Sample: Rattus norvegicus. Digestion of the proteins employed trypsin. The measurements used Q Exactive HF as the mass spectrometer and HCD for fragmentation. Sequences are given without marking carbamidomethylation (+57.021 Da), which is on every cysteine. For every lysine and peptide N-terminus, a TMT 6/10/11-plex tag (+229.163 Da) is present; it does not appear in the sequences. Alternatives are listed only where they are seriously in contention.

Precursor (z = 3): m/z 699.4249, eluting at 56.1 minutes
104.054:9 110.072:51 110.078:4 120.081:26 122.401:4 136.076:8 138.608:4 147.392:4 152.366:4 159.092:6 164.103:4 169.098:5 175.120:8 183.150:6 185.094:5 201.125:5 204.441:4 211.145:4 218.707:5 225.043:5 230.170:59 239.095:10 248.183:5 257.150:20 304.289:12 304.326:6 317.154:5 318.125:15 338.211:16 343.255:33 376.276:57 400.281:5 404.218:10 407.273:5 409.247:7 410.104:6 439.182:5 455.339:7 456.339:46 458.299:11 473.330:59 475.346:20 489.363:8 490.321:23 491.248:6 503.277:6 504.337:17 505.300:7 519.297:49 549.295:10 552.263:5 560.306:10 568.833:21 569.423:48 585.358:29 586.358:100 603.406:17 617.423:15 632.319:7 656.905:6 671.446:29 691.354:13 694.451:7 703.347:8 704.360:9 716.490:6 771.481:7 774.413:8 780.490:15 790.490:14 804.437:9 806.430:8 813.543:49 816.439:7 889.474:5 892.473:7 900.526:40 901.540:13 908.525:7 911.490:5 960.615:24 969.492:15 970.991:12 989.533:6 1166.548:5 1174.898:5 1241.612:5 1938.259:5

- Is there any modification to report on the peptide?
  The answer is no.

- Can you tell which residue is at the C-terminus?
  Lysine, K.

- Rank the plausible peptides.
  1. LSELVEHVFPLLNK (99%)

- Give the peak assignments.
  376.276 [y1] | 490.321 [y2] | 603.406 [y3] | 716.490 [y4] | 813.543 [y5] | 407.273 [y5²⁺] | 960.615 [y6] | 343.255 [b1] | 771.481 [b5] | 900.526 [b6] | 519.297 [b7²⁺] | 568.833 [b8²⁺] | 110.072 [H immonium] | 120.081 [F immonium] | 230.170 [tag ion]